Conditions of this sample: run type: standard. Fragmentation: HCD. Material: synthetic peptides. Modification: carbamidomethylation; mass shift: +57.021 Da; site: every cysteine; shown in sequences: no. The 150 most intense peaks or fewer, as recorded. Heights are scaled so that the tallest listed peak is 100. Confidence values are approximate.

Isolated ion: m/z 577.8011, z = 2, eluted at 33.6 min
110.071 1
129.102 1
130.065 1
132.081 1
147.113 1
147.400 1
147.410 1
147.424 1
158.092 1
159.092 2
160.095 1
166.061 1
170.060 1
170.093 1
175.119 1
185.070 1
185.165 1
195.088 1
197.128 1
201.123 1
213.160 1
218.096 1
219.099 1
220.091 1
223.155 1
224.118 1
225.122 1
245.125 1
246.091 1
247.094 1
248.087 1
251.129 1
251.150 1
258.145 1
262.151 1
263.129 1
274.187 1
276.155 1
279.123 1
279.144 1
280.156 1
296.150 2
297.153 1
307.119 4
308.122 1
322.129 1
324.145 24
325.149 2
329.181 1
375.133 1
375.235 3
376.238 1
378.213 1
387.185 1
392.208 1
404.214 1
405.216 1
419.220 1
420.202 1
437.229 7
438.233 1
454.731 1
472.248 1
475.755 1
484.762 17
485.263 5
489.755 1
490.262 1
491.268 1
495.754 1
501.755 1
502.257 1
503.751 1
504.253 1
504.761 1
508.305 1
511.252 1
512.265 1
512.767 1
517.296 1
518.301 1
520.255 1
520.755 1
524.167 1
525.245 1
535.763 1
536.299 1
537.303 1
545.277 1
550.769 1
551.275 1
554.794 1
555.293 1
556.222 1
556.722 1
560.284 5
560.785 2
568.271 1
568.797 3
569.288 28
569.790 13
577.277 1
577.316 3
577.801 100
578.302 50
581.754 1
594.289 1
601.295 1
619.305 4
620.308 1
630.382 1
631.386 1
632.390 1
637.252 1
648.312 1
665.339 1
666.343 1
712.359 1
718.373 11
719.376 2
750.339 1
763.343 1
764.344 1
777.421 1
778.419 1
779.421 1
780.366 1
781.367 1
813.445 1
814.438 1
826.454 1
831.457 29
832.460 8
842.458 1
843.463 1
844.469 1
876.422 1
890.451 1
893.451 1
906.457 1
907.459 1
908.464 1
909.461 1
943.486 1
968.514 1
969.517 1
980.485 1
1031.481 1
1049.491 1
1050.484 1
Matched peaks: 175.119 y1, 262.151 y2, 375.235 y3, 490.262 y4, 619.305 y5, 718.373 y6, 831.457 y7, 968.514 y8, 484.762 y8^2+, 324.145 b2, 437.229 b3, 536.299 b4, 665.339 b5, 780.366 b6, 893.451 b7, 980.485 b8, 158.092 y1-NH3, 245.125 y2-NH3, 472.248 y4-H2O, 601.295 y5-H2O, 813.445 y7-H2O, 814.438 y7-NH3, 475.755 y8-H2O^2+, 419.220 b3-H2O, 296.150 a2, 508.305 a4, 568.797 prec-H2O^2+, 569.288 prec-NH3^2+, 577.801 prec^2+, 185.165 internal-LV-CO, 201.123 internal-LS, 213.160 internal-LV, 223.155 internal-HL-CO, 251.150 internal-HL, 110.071 imm. H, 159.092 imm. W, 160.095 imm. W isotope, 297.153 a2 isotope, 325.149 b2 isotope, 376.238 y3 isotope, 438.233 b3 isotope, 485.263 y8^2+ isotope, 491.268 y4 isotope, 537.303 b4 isotope, 569.790 prec-NH3^2+ isotope, 578.302 prec^2+ isotope, 620.308 y5 isotope, 666.343 b5 isotope, 719.376 y6 isotope, 781.367 b6 isotope, 832.460 y7 isotope, 969.517 y8 isotope
Call: WHLVEDLSR
Probability: 99%
Mods: none
Theoretical neutral mass: 1153.5880 Da
Precursor error: -0.3 ppm
Intensity explained: 90%
Residues whose order the peaks leave open: none